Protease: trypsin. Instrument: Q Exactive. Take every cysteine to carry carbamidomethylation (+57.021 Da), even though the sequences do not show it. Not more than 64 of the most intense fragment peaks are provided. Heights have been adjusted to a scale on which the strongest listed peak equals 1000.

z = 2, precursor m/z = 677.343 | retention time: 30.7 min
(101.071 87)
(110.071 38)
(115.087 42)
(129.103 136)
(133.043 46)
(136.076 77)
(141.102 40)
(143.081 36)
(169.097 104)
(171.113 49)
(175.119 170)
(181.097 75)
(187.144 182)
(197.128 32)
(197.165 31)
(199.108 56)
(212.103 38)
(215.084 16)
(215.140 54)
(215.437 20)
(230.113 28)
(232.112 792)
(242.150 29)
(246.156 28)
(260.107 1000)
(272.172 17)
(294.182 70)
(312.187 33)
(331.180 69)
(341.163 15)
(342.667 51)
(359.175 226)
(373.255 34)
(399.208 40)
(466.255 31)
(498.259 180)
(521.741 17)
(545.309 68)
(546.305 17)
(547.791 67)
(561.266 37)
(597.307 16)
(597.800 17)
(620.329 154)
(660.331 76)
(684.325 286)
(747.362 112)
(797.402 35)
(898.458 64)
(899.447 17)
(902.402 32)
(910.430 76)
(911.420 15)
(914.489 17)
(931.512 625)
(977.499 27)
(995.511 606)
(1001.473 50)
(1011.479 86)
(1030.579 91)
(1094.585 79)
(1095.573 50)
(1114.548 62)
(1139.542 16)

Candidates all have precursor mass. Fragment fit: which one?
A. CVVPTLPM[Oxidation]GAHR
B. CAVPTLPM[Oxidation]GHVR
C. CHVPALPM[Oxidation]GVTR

Option A: CVVPTLPM[Oxidation]GAHR. Match counts for b and y ions: 12 for A, 1 for B and 1 for C.

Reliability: near certain
Annotated peaks:
110.071 → immonium H
133.043 → a1
171.113 → int(PT-CO)
175.119 → y1
181.097 → int(PT-H2O)
187.144 → int(TL-CO)
197.128 → int(VP)
199.108 → int(PT)
215.140 → int(TL)
232.112 → a2
260.107 → b2
331.180 → a3
341.163 → b3-H2O
342.667 → y6++
359.175 → b3
399.208 → y7++
498.259 → y9++
547.791 → y10++
620.329 → y6-CH4SO
684.325 → y6
797.402 → y7
898.458 → y8
931.512 → y9-CH4SO
977.499 → y9-H2O
995.511 → y9
1030.579 → y10-CH4SO
1094.585 → y10